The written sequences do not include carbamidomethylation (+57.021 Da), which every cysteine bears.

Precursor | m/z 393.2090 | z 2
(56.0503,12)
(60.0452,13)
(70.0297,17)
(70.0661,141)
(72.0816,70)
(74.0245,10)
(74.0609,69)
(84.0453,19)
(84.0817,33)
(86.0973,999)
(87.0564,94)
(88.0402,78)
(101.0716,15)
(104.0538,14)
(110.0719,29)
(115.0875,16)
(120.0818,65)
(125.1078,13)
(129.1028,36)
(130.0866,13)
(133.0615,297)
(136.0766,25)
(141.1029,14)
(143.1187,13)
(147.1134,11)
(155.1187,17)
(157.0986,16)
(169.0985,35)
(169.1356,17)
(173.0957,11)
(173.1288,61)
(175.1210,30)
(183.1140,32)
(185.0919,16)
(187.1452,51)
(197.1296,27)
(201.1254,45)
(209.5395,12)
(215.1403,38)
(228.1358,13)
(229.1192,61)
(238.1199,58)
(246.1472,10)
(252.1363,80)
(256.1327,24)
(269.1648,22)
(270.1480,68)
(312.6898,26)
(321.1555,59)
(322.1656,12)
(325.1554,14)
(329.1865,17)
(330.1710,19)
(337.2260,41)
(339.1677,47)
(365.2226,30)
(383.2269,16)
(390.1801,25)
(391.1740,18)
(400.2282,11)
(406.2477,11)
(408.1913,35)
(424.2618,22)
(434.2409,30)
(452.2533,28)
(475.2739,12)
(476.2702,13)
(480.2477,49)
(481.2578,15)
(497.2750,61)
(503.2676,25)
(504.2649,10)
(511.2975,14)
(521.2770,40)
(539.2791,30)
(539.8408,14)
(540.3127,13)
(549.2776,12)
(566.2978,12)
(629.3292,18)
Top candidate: DITPDPK (0.65); or anything else (0.35)
Observed mass: 784.403 Da
Annotated peaks: {"imm P": 70.0661, "imm T": 74.0609, "imm K-17": 84.0817, "imm L/I": 86.0973, "a1": 88.0402, "y1-18": 129.1028, "y1-17": 130.0866, "y1": 147.1134, "internal IT-28": 187.1452, "internal IT-18": 197.1296, "a2": 201.1254, "internal IT": 215.1403, "b2": 229.1192, "y5-18^2+": 270.1480, "b3": 330.1710, "y5-18": 539.2791}

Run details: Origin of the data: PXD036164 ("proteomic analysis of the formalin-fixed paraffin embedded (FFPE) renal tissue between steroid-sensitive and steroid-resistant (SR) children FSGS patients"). organism=Homo sapiens. Sample conditions: material: kidney biopsy, formalin-fixed paraffin-embedded; clinical group: focal segmental glomerulosclerosis (children). The digestion used trypsin. Spectra were recorded on Q Exactive HF using HCD fragmentation.